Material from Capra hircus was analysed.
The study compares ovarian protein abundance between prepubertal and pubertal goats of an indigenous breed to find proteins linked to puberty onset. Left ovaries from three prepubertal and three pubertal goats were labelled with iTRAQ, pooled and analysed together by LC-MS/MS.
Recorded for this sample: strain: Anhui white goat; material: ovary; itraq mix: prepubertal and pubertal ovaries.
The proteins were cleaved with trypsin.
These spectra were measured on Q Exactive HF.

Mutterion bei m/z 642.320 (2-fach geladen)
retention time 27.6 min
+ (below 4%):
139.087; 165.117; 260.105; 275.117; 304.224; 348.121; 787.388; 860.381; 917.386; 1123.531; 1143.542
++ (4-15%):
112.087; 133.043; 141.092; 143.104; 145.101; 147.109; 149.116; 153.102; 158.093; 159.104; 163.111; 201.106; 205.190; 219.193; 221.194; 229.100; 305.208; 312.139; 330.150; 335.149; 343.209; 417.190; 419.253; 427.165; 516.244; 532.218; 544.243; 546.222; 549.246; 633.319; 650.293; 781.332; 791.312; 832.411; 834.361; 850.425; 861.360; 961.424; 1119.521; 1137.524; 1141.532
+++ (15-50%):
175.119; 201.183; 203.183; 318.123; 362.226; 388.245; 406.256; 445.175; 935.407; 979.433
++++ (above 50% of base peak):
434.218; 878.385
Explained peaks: y1 (175.119), y2 (335.149), y3 (434.218), y4 (549.246), y5 (650.293), y6 (781.332), y7 (878.385), b1 (406.256), b5 (850.425), y1-NH3 (158.093), y2-NH3 (318.123), y3-NH3 (417.190), y4-NH3 (532.218), y7-H2O (860.381), y7-NH3 (861.360), b5-H2O (832.411), precursor-H2O^2 (633.319), int PM-CO (201.106), int PM (229.100), int VC[Carbamidomethyl] (260.105), int PMT-H2O (312.139), int PMT (330.150), int MTD (348.121), int PMTD (445.175), int PMTDV (544.243), imm R-NH3 (112.087), imm C(cam) (133.043)
First choice: [iTRAQ8plex]-TPMTDVC[Carbamidomethyl]R
Probability: 0.99
Modified residues: an iTRAQ 8-plex tag on the N-terminus and carbamidomethylation on C7; Calculated monoisotopic mass: 1282.6316 Da; Share of listed intensity explained: 55%; Backbone bonds with an ion: 7 of 7; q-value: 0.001